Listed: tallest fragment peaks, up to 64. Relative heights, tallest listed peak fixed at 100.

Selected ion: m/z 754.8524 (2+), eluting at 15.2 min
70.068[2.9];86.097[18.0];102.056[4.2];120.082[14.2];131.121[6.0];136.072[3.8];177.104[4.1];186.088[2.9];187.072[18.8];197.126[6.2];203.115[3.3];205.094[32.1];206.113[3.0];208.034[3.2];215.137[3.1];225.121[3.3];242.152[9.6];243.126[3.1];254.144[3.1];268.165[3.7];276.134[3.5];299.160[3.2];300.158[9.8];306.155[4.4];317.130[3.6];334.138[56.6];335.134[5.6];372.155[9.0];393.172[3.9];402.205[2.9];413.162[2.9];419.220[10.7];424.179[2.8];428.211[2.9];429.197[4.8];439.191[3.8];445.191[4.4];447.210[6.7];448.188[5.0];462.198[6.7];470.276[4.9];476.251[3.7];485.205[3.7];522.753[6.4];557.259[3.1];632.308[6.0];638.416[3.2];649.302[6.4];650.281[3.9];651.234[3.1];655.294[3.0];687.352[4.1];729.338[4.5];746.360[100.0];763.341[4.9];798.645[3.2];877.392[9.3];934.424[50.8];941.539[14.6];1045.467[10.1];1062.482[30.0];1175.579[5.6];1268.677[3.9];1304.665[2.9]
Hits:
- FGEIQGMPSAANMR (99%)
Mods: none
Molecular formula: C63H101N19O20S2
Precursor error: -0.6 ppm
Matched intensity: 75%
Precursor neutral mass: 1507.690 Da
Peptide ends: one end was not made by the enzyme
Order not fixed by the main ion series: F1-G2, S9-N12, M13-R14
Labelled peaks:
  746.360 y7
  334.138 b3
  934.424 y9
  205.094 b2
  1062.482 y10
  187.072 GE internal
  86.097 immonium L/I
  120.082 immonium F
  419.220 a4
  1045.467 y10-17
  300.158 GEI internal
  242.152 IQ internal
  877.392 y8
  447.210 b4
  649.302 y6
  522.753 y10-18^2
  632.308 b6
  1175.579 y11
  763.341 b7
  429.197 b4-18
  729.338 y7-17
  306.155 y2
  102.056 immonium E
  177.104 a2
  439.191 y8^2
  317.130 QGM internal
  557.259 b5-18
  70.068 immonium P
  186.088 QG internal
  428.211 GEIQ internal

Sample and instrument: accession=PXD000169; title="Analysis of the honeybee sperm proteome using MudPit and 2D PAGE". The specimen is from Apis mellifera. The proteins underwent trypsin digestion.